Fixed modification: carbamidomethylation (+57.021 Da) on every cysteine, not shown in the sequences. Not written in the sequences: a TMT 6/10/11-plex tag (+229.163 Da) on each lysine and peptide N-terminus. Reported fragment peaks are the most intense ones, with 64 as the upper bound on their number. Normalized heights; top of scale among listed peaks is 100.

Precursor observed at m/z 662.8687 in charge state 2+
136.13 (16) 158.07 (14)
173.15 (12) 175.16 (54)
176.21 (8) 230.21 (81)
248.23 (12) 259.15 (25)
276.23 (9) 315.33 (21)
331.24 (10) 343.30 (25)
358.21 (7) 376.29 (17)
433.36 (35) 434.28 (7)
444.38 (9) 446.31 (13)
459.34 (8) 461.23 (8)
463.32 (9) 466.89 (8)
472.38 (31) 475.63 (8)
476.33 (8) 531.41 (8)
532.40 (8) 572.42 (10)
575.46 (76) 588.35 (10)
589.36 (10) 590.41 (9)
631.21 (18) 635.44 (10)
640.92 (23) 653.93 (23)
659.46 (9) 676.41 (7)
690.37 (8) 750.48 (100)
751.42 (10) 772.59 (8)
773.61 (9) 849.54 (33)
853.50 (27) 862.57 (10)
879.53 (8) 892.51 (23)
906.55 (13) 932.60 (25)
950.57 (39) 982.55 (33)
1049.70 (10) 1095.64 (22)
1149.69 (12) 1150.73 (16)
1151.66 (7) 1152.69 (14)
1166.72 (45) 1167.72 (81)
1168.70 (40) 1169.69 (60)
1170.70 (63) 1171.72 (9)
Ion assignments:
* 750.48 = b(4)
* 575.46 = y(5)
* 175.16 = y(1)
* 950.57 = b(6)
* 849.54 = b(5)
* 982.55 = y(8)
* 472.38 = b(2)
* 853.50 = y(7)
* 932.60 = b(6)-H2O
* 259.15 = y(2)-NH3
* 343.30 = b(1)
* 653.93 = p-H2O++
* 315.33 = a(1)
* 1150.73 = b(8)
* 136.13 = imm Y
* 158.07 = y(1)-NH3
* 1049.70 = b(7)
* 751.42 = b(4) iso1
* 635.44 = b(3)
* 276.23 = y(2)
* 444.38 = a(2)
* 690.37 = y(6)
* 476.33 = y(4)
* 459.34 = y(4)-NH3
* 358.21 = y(3)-NH3
* 1151.66 = b(8) iso1
Peptide call: LEYDVTVTR
Probability correct: 0.99
Other candidates: none
Monoisotopic mass: 1323.7237 Da; Error: -0.7 ppm; Bond coverage: 8 of 8; Protein match: Pleckstrin homology domain-containing family A member 5 (PLEKHA5, Q9HAU0); Location: 725-733; Measured neutral mass: 1323.723 Da

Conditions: The biological source of the sample is Homo sapiens. The digestion used trypsin. Fragmentation by HCD; spectra measured on Orbitrap Fusion. Expect fragment mass errors of up to 0.5 m/z.